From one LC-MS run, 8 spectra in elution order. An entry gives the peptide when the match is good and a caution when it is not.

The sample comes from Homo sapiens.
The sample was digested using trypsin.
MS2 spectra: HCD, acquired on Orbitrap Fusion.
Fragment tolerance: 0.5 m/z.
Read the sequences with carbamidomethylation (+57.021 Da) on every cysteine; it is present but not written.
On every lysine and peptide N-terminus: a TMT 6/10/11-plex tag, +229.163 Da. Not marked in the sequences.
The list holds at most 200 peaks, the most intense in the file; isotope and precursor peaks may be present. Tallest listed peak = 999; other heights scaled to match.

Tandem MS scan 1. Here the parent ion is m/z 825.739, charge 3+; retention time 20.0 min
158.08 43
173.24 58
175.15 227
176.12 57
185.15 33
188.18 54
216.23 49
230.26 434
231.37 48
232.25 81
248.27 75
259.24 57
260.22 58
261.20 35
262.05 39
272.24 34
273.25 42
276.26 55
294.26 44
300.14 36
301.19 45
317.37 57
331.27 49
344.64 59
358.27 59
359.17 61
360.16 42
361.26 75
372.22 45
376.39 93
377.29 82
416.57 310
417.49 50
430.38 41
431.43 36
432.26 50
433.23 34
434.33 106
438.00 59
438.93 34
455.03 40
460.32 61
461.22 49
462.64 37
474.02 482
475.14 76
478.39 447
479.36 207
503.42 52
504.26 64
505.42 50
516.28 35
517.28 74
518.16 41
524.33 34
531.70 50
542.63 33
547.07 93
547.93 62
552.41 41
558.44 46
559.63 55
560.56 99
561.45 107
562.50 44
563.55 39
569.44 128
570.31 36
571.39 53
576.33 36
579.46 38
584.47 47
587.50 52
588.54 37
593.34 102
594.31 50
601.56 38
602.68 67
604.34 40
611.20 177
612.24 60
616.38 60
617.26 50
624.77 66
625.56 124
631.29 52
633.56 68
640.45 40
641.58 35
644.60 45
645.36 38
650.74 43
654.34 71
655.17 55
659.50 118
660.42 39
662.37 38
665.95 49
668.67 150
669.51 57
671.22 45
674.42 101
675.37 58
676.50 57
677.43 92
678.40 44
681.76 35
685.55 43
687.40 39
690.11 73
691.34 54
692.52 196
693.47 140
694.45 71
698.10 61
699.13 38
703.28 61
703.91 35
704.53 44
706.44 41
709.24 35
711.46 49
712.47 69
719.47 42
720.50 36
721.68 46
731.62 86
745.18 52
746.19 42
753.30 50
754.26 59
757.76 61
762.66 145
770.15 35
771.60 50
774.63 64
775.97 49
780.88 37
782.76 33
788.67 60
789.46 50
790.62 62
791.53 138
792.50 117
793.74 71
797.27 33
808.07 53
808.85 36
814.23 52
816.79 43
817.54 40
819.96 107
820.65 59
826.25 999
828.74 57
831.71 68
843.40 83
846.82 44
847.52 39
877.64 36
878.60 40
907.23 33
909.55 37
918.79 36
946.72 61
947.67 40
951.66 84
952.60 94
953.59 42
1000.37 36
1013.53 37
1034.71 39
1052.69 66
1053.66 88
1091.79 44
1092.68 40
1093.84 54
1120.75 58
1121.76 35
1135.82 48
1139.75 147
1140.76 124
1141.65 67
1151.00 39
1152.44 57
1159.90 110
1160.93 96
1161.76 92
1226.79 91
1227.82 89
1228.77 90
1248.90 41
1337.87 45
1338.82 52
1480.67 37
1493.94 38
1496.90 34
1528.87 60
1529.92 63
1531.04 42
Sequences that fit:
* KEDDSSQSSTCVVDTTTR via the M+1 peak	favoured, 80%
* KEDDSSQ[Deamidated]SSTCVVDTTTR	outside chance, 5%
The 1 Da shift has two readings: isotope or deamidation.
Protein match: Transmembrane protein 201 (TMEM201, Q5SNT2); Protein positions: 607-624; Observed mass: 2474.195 Da (M+1 peak)
Peak identities under the best match:
* 175.15 = y1
* 276.26 = y2
* 478.39 = y4
* 593.34 = y5
* 692.52 = y6
* 791.53 = y7
* 951.66 = y8
* 1052.69 = y9
* 1139.75 = y10
* 1226.79 = y11
* 721.68 = y13++
* 1528.87 = y14
* 587.50 = b1
* 831.71 = b3
* 416.57 = b3++
* 946.72 = b4
* 474.02 = b4++
* 1120.75 = b6
* 668.67 = b8++
* 762.66 = b10++
* 576.33 = y5-NH3
* 594.31 = y5 isotope
* 947.67 = b4 isotope
* 1121.76 = b6 isotope
* 1140.76 = y10 isotope
* 1529.92 = y14 isotope

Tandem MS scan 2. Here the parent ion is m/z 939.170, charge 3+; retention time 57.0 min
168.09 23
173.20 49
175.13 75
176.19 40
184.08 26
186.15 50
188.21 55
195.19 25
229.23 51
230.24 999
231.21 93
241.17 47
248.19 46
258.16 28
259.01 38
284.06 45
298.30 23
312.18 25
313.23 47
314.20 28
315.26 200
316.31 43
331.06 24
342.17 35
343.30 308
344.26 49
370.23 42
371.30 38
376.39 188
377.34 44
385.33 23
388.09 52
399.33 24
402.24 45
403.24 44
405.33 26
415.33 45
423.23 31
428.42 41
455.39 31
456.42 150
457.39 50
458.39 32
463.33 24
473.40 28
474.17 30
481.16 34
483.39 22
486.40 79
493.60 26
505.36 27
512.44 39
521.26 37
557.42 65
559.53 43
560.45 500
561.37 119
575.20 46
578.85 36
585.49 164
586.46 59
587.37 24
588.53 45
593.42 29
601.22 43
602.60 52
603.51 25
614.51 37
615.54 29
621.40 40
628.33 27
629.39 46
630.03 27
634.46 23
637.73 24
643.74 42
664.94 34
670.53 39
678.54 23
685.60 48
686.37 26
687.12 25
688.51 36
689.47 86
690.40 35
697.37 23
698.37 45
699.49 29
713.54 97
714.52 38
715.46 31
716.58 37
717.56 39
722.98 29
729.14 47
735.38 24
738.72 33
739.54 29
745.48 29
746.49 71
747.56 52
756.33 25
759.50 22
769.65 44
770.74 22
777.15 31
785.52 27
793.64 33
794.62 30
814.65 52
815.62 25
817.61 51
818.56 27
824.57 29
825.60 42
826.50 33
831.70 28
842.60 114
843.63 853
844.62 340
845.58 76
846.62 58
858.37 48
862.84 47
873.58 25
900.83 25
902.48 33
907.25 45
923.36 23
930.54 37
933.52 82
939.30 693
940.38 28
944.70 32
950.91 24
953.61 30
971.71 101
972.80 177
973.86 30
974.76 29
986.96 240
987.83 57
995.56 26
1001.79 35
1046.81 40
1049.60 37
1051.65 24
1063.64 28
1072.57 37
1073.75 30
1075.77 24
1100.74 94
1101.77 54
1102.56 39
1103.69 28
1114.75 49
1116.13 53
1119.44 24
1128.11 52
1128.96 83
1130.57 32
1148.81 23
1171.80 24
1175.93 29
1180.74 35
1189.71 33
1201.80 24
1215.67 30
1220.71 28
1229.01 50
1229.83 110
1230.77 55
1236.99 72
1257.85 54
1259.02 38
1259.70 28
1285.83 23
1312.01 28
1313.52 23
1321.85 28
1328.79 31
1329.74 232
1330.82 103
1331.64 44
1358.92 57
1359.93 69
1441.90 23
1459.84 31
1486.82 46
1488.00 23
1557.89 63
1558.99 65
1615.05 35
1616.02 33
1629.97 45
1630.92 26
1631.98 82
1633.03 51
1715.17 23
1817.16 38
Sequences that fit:
* ILEQEEEEEQAGKPGEPSK via the M+1 peak	probable, 90%
Modified residues: only the fixed ones; Elemental formula: C113[13C]12H203N26[15N]3O43; Calculated mass: 2813.4903 Da; Protein match: Serrate RNA effector molecule homolog (SRRT, Q9BXP5); Protein positions: 267-285; Observed mass: 2814.488 Da (M+1 peak)
Peak identities:
* 376.39 = y1
* 463.33 = y2
* 560.45 = y3
* 689.47 = y4
* 746.49 = y5
* 843.63 = y6
* 1257.85 = y8
* 343.30 = b1
* 456.42 = b2
* 585.49 = b3
* 713.54 = b4
* 842.60 = b5
* 971.71 = b6
* 1100.74 = b7
* 1229.83 = b8
* 1486.82 = b10
* 1557.89 = b11
* 315.26 = a1
* 428.42 = a2
* 986.96 = b13++ or y14++
* 377.34 = y1 isotope
* 457.39 = b2 isotope
* 561.37 = y3 isotope
* 586.46 = b3 isotope
* 690.40 = y4 isotope
* 714.52 = b4 isotope
* 844.62 = y6 isotope
* 1101.77 = b7 isotope
* 1230.77 = b8 isotope
* 1259.02 = y8 isotope
* 1488.00 = b10 isotope
* 1558.99 = b11 isotope

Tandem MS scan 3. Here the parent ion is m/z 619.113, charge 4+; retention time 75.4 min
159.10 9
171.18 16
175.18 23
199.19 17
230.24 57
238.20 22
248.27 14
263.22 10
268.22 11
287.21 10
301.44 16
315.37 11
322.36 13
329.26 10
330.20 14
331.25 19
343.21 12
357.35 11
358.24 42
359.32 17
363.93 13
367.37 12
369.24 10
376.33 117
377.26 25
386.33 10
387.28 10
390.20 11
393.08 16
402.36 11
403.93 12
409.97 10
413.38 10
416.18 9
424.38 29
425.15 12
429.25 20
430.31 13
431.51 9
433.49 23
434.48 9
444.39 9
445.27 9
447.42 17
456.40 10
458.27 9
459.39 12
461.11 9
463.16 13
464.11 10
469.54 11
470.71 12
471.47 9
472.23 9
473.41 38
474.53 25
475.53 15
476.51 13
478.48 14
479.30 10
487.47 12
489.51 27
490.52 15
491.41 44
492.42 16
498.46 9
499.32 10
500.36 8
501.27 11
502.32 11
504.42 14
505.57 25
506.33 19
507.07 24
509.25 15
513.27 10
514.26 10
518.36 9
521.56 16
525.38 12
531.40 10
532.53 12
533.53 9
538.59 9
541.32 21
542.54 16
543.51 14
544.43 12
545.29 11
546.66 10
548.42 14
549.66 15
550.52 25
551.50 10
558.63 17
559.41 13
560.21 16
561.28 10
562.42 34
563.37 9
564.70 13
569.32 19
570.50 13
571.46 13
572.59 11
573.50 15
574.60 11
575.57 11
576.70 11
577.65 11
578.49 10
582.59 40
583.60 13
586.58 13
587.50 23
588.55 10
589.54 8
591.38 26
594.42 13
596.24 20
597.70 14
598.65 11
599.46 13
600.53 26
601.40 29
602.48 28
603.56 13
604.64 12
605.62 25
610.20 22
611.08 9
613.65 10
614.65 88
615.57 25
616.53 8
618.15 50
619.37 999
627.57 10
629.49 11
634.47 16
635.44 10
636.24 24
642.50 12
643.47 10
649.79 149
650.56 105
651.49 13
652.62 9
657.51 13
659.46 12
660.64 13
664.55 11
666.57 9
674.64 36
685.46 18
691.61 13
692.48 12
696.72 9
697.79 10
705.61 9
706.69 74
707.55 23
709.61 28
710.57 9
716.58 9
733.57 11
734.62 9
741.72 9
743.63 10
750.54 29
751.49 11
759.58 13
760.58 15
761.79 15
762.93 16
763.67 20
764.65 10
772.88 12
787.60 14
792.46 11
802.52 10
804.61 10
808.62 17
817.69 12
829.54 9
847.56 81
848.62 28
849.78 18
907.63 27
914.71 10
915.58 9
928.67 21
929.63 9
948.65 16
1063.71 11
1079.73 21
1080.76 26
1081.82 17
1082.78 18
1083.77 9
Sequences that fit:
* RPLM[Oxidation]VLGSQALLTPTSADK via the M+1 peak	secure, 98%
Modified residues: oxidation on M4; Elemental formula: C103[13C]8H192N26[15N]2O32S; Calculated mass: 2471.4187 Da; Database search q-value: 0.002; Protein match: 2-hydroxyacyl-CoA lyase 2 (ILVBL, A1L0T0); Protein positions: 285-303; Observed mass: 2472.423 Da (M+1 peak)
Peak identities:
* 376.33 = y1
* 491.41 = y2
* 562.42 = y3
* 750.54 = y5
* 847.56 = y6
* 948.65 = y7
* 759.58 = y13++
* 386.33 = b1
* 507.07 = b7++
* 550.52 = b8++
* 649.79 = b10++
* 706.69 = b11++
* 473.41 = y2-H2O
* 829.54 = y6-H2O
* 377.26 = y1 isotope
* 492.42 = y2 isotope
* 563.37 = y3 isotope
* 751.49 = y5 isotope
* 848.62 = y6 isotope

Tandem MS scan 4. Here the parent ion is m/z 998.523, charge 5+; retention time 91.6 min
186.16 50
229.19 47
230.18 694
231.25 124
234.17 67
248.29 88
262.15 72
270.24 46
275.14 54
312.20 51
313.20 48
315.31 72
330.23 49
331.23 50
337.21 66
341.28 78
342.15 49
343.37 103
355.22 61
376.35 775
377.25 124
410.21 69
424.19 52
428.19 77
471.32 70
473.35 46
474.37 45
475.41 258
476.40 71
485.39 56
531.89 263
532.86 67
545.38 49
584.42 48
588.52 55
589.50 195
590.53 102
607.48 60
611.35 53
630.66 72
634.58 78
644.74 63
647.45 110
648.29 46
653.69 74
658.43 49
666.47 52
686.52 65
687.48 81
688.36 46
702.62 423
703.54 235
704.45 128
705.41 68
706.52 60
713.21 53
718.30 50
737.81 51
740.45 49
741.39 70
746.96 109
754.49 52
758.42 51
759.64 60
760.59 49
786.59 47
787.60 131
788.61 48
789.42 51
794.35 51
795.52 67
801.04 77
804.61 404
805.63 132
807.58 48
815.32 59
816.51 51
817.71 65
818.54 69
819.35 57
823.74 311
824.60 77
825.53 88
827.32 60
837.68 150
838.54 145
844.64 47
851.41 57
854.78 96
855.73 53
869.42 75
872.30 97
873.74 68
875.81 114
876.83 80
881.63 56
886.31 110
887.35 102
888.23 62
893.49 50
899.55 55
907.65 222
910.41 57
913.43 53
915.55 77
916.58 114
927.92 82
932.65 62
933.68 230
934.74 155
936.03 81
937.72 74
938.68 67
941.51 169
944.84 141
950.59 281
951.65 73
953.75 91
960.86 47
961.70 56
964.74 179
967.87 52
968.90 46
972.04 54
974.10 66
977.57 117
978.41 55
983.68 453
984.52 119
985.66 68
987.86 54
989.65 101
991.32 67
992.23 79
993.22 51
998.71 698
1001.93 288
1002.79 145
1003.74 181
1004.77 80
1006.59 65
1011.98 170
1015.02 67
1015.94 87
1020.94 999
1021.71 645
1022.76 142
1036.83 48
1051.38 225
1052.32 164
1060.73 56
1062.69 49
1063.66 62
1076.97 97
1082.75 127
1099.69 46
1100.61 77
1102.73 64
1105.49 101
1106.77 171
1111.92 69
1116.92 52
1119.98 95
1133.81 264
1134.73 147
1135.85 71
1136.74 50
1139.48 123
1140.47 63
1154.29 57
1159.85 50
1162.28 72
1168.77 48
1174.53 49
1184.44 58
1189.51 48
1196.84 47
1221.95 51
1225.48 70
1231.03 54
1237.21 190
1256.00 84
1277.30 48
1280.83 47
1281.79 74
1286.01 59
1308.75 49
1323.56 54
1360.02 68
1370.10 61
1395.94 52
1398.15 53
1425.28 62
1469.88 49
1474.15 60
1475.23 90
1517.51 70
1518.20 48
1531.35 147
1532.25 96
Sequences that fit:
* LQYAKPEDLEQN[Deamidated]NVHPIRDEVLPSSTCNFLSETNNVK via the M+1 peak	uncertain, 40%
* LQYAKPEDLEQNN[Deamidated]VHPIRDEVLPSSTCNFLSETNNVK via the M+1 peak	outside chance, 25%
* LQYAKPEDLEQNNVHPIRDEVLPSSTCNFLSETN[Deamidated]NVK via the M+1 peak	outside chance, 10%
Observed mass: 4987.579 Da (M+1 peak)
Peak identities under the best match:
* 376.35 = y1
* 475.41 = y2
* 589.50 = y3
* 703.54 = y4
* 804.61 = y5
* 933.68 = y6
* 1133.81 = y8
* 1280.83 = y9
* 343.37 = b1
* 634.58 = b3
* 1062.69 = b5
* 531.89 = b5++
* 1159.85 = b6
* 702.62 = b8++
* 823.74 = b10++
* 1475.23 = b21++
* 983.68 = b21+++
* 1531.35 = b22++
* 786.59 = y5-H2O
* 787.60 = y5-NH3
* 916.58 = y6-NH3
* 687.48 = b4-H2O
* 1020.94 = y16++ or b22+++
* 377.25 = y1 isotope
* 476.40 = y2 isotope
* 688.36 = b4-H2O isotope
* 704.45 = y4 isotope
* 788.61 = y5-NH3 isotope
* 805.63 = y5 isotope
* 934.74 = y6 isotope

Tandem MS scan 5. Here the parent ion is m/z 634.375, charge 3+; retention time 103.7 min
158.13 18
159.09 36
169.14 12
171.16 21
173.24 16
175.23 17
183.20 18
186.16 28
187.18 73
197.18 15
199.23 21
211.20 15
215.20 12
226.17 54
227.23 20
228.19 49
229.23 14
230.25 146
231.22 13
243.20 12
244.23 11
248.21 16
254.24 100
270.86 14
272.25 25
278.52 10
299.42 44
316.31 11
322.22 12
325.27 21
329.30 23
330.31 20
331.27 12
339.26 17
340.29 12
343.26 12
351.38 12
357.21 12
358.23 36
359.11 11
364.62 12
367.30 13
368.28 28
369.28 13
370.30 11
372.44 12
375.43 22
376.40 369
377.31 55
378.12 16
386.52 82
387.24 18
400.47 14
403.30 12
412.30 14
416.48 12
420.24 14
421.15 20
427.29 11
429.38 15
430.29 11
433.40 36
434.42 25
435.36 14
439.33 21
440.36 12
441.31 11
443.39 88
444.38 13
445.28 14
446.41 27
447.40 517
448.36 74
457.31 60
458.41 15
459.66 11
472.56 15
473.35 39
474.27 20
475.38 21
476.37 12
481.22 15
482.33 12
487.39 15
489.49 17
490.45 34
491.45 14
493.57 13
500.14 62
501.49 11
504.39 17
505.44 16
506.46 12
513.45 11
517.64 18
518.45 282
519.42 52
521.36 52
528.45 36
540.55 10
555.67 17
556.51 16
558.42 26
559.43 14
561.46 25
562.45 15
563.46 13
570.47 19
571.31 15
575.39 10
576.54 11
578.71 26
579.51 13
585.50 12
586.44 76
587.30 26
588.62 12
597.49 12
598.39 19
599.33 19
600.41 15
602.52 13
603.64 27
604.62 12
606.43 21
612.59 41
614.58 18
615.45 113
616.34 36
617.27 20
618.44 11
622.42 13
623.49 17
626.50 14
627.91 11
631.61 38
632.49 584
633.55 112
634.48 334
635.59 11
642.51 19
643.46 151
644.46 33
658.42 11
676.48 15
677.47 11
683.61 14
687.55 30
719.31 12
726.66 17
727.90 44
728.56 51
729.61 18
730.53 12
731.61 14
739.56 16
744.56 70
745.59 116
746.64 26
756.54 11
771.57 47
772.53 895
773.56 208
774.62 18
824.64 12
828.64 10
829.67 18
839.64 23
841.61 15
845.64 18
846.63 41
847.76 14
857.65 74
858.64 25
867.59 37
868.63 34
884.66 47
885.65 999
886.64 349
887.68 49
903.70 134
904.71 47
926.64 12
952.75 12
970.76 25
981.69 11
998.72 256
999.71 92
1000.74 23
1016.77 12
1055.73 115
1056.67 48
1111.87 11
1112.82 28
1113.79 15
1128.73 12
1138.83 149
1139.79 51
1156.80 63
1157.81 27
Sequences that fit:
* QS[Formyl]LGELIGTLNAAK	probable, 90%
Modified residues: formylation on S2; Elemental formula: C78[13C]8H147N19[15N]2O26; Calculated mass: 1900.1035 Da; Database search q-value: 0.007; Protein match: Triosephosphate isomerase (TPI1, P60174); Protein positions: 20-33; Observed mass: 1900.103 Da
Peak identities:
* 376.40 = y1
* 447.40 = y2
* 518.45 = y3
* 745.59 = y5
* 846.63 = y6
* 903.70 = y7
* 473.35 = b2
* 586.44 = b3
* 643.46 = b4
* 885.65 = b6
* 998.72 = b7
* 1055.73 = b8
* 528.45 = b8++
* 1156.80 = b9
* 867.59 = b6-H2O
* 1138.83 = b9-H2O
* 558.42 = a3
* 443.39 = y7-H2O++ or b6++
* 615.45 = y4-NH3 or a4
* 772.53 = b5 or y13++
* 377.31 = y1 isotope
* 448.36 = y2 isotope
* 587.30 = b3 isotope
* 644.46 = b4 isotope
* 746.64 = y5 isotope
* 847.76 = y6 isotope
* 886.64 = b6 isotope
* 904.71 = y7 isotope
* 999.71 = b7 isotope
* 1056.67 = b8 isotope
* 1139.79 = b9-H2O isotope
* 1157.81 = b9 isotope

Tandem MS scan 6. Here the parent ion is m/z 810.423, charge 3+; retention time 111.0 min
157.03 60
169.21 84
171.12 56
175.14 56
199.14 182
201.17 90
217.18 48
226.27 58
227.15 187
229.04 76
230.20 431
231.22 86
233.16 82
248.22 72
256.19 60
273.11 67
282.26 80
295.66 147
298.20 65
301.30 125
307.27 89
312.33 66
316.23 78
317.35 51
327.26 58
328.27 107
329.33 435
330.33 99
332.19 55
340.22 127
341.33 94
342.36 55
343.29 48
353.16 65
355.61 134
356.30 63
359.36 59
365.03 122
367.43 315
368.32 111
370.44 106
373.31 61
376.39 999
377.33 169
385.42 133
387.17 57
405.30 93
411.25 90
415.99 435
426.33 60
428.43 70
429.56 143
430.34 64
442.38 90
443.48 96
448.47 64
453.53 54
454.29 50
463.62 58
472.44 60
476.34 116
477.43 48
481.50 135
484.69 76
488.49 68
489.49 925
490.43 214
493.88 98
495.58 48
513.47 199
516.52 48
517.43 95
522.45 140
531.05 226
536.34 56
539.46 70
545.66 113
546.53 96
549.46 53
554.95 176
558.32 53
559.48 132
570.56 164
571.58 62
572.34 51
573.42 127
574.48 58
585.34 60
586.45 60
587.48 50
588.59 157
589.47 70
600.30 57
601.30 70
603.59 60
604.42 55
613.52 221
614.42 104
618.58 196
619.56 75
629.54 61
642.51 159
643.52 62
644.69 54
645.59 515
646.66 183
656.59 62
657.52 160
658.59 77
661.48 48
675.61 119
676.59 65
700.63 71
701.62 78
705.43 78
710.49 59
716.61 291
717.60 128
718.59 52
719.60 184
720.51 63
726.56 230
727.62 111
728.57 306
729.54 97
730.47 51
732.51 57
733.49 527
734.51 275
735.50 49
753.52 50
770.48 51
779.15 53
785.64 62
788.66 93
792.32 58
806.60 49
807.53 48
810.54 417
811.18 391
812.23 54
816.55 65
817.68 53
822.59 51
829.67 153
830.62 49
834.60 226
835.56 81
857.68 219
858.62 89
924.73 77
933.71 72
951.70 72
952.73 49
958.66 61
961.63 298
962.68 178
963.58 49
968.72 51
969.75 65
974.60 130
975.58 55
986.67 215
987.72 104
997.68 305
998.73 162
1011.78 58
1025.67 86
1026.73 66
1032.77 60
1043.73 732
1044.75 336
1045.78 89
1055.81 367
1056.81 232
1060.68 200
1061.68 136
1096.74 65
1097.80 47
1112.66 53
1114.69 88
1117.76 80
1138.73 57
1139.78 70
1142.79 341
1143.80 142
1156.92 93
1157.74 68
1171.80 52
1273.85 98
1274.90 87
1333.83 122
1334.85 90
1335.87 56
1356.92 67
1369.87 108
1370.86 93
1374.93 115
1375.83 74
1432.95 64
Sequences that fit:
* VPFCPMVGSEVYS[Formyl]TEIK	probable, 85%
Modified residues: formylation on S13; Elemental formula: C104[13C]8H175N21[15N]2O32S2; Calculated mass: 2428.2424 Da; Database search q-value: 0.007; Protein match: RuvB-like 1 (RUVBL1, Q9Y265); Protein positions: 91-107; Observed mass: 2428.247 Da
Peak identities:
* 376.39 = y1
* 489.49 = y2
* 618.58 = y3
* 719.60 = y4
* 834.60 = y5
* 997.68 = y6
* 1096.74 = y7
* 613.52 = y8++
* 1369.87 = y10
* 329.33 = b1
* 426.33 = b2
* 573.42 = b3
* 733.49 = b4
* 367.43 = b4++
* 415.99 = b5++
* 961.63 = b6
* 1060.68 = b7
* 1117.76 = b8
* 559.48 = b8++
* 1333.83 = b10
* 816.55 = y5-H2O
* 377.33 = y1 isotope
* 490.43 = y2 isotope
* 574.48 = b3 isotope
* 619.56 = y3 isotope
* 720.51 = y4 isotope
* 734.51 = b4 isotope
* 835.56 = y5 isotope
* 962.68 = b6 isotope
* 998.73 = y6 isotope
* 1061.68 = b7 isotope
* 1097.80 = y7 isotope
* 1334.85 = b10 isotope
* 1370.86 = y10 isotope

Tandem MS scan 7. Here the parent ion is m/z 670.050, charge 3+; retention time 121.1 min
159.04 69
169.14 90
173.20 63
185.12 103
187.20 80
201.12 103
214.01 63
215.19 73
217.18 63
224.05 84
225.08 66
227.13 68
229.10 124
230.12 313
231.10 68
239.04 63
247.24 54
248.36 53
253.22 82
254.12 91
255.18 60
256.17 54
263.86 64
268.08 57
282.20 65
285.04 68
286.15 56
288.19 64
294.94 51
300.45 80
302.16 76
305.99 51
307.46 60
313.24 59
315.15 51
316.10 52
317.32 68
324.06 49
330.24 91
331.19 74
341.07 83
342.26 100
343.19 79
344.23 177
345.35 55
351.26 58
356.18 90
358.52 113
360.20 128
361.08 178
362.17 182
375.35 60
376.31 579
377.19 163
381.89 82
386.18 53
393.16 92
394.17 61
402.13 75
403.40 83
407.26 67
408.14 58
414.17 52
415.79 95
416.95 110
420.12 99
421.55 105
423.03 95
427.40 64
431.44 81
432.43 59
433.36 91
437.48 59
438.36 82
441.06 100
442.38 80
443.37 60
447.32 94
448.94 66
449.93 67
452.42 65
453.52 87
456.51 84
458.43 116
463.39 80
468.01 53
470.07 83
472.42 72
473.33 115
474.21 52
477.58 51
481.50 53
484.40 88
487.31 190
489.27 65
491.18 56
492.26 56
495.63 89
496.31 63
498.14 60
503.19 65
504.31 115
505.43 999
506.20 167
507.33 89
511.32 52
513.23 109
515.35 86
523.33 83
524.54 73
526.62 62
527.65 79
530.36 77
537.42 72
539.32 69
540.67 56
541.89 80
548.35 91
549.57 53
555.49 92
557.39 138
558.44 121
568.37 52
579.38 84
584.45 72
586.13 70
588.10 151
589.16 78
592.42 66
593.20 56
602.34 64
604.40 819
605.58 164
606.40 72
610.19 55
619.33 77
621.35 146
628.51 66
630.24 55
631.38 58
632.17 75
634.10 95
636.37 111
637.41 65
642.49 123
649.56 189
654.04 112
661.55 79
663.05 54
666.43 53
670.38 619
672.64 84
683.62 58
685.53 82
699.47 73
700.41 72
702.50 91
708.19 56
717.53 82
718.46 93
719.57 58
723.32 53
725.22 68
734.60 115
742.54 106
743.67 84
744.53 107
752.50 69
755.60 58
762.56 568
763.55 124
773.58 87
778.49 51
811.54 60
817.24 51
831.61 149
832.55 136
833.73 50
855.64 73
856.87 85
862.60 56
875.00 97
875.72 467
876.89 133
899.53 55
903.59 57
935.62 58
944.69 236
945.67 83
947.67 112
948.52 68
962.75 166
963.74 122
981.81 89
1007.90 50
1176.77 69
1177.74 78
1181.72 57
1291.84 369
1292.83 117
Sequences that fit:
* W[Trp->Kynurenin]QTLLSVDDLVEK	probable, 90%
Modified residues: oxidation to kynurenine on W1; Elemental formula: C85[13C]8H152N18[15N]2O28; Calculated mass: 2007.1294 Da; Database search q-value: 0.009; Protein match: N-acetylglucosamine-6-sulfatase (GNS, P15586); Protein positions: 293-305; Observed mass: 2007.128 Da
Peak identities:
* 376.31 = y1
* 505.43 = y2
* 604.40 = y3
* 717.53 = y4
* 947.67 = y6
* 548.35 = b2
* 649.56 = b3
* 762.56 = b4
* 875.72 = b5
* 962.75 = b6
* 1176.77 = b8
* 1291.84 = b9
* 744.53 = b4-H2O
* 377.19 = y1 isotope
* 605.58 = y3 isotope
* 763.55 = b4 isotope
* 876.89 = b5 isotope
* 948.52 = y6 isotope
* 963.74 = b6 isotope
* 1292.83 = b9 isotope

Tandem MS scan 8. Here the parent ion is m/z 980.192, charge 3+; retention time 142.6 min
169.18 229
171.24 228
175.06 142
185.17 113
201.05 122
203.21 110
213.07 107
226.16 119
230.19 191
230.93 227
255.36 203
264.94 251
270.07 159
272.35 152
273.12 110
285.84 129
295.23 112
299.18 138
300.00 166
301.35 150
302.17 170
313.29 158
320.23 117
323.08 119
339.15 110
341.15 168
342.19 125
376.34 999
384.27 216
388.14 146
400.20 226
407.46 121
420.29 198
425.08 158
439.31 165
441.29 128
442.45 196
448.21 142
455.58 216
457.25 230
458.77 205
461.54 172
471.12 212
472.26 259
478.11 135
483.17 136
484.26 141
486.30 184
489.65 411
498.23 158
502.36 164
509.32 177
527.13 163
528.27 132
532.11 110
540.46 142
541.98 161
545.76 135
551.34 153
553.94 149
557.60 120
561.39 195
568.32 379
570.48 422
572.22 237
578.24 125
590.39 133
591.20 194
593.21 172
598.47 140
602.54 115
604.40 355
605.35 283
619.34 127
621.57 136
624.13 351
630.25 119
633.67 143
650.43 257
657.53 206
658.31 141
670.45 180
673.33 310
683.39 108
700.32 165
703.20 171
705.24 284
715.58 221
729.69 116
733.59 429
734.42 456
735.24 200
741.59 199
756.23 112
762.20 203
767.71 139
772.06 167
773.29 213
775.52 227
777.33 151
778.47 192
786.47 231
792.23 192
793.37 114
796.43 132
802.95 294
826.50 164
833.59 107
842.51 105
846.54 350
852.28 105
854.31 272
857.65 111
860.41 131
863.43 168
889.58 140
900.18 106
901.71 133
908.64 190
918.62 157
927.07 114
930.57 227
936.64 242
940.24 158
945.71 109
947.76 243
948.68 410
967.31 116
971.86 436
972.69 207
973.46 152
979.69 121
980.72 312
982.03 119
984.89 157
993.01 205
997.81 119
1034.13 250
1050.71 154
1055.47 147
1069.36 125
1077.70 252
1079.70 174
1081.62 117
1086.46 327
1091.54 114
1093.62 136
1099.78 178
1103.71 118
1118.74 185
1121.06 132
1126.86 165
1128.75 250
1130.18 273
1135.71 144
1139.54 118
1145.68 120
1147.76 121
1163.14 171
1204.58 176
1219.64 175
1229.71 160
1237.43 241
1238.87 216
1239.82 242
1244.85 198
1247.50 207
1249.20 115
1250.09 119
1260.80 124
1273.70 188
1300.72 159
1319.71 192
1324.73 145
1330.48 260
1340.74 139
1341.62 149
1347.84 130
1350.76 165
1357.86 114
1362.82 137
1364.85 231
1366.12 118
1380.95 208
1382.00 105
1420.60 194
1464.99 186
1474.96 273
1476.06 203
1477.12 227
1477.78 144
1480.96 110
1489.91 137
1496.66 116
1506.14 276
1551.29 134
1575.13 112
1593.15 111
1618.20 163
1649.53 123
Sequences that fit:
* AGVLSQADYLNLVQCETLEDLK via the M+1 peak	probable, 85%
Modified residues: only the fixed ones; Elemental formula: C123[13C]8H215N29[15N]2O42S; Calculated mass: 2936.5571 Da; Protein match: V-type proton ATPase subunit d 1 (ATP6V0D1, P61421); Protein positions: 25-46; Observed mass: 2937.554 Da (M+1 peak)
Peak identities:
* 376.34 = y1
* 489.65 = y2
* 604.40 = y3
* 733.59 = y4
* 846.54 = y5
* 947.76 = y6
* 1364.85 = y9
* 301.35 = b1
* 570.48 = b4
* 657.53 = b5
* 971.86 = b8
* 1474.96 = b12
* 972.69 = b8 isotope
* 1476.06 = b12 isotope